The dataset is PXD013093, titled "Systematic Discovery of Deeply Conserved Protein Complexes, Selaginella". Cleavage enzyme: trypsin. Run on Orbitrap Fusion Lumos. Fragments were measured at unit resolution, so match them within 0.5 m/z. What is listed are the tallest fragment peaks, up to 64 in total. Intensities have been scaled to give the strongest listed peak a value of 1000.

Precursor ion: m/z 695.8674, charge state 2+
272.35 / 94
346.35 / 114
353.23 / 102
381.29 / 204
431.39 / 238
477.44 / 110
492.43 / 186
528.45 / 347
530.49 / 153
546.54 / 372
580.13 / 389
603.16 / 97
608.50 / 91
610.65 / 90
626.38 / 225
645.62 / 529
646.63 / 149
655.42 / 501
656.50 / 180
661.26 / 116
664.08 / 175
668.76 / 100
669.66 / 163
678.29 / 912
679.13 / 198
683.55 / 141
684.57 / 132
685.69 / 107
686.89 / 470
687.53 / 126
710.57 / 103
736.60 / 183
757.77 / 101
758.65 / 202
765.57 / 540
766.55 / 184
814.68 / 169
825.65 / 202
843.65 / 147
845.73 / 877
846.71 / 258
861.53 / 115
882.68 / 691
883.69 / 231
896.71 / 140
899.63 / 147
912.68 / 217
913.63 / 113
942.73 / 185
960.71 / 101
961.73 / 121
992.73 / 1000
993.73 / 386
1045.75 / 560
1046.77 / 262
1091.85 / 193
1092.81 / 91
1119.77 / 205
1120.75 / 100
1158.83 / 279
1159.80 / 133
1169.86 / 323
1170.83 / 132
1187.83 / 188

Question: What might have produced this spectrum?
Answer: EGLVM[Oxidation]SLDVNIGK [almost certain]

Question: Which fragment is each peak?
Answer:
mz,ion
272.35,a3+
381.29,b4-H2O+
431.39,y4+
528.45,b5-H2O+
530.49,y5+
546.54,b5+
603.16,y11++
645.62,y6+
646.63,y6+ isotope
686.89,parent-H2O++
758.65,y7+
843.65,b8-H2O+
845.73,y8+
846.71,y8+ isotope
861.53,b8+
942.73,b9-H2O+
960.71,b9+
992.73,y9+
993.73,y9+ isotope
1091.85,y10+
1092.81,y10+ isotope
1169.86,b11-H2O+
1170.83,b11-H2O+ isotope
1187.83,b11+

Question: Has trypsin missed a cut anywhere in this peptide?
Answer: None.

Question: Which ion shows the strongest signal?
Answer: The annotation at m/z 992.73 is y9+, which stands for the last 9 residues (MSLDVNIGK), charge 1+.